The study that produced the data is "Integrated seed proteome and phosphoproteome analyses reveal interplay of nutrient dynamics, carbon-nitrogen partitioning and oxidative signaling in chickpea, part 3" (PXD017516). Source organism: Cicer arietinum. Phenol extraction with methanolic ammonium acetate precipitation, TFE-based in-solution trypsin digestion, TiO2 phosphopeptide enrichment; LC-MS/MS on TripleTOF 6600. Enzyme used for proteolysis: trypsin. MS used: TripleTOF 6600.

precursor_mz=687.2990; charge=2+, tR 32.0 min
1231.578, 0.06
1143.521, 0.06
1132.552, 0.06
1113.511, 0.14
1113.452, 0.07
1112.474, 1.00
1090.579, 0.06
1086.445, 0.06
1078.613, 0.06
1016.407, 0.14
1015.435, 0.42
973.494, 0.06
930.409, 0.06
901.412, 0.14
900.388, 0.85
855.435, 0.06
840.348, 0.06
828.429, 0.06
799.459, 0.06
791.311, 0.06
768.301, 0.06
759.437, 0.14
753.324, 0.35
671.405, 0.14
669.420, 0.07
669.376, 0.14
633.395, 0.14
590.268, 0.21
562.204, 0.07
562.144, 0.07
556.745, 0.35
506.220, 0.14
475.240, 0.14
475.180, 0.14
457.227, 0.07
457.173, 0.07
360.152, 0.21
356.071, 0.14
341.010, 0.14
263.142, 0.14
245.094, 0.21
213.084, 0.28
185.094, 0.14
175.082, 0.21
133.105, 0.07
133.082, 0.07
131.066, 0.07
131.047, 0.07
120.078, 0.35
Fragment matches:
m/z 475.240: y3 +WNR
m/z 590.268: y4 +D
m/z 753.324: y5 +Y
m/z 900.388: y6 +F
m/z 1015.435: y7 +D
m/z 1112.474: y8 +P
m/z 556.745: y8++
m/z 457.227: y3-H2O
m/z 245.094: b2-NH3
m/z 457.173: b4-NH3
m/z 360.152: internal PDF
m/z 120.078: imm(F)
Sequence: FNPDFYDWNR
Certainty: 99%
Close rivals: none close
Monoisotopic mass: 1372.5836 Da; Explained intensity: 53%; Backbone bonds with an ion: 6 of 9; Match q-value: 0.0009; Protein: Pectin acetylesterase (LOC101493258, A0A1S2YT85); Residues: 110-119; Species: Cicer arietinum; Stretches of unproven order: F1-N2, W8-R10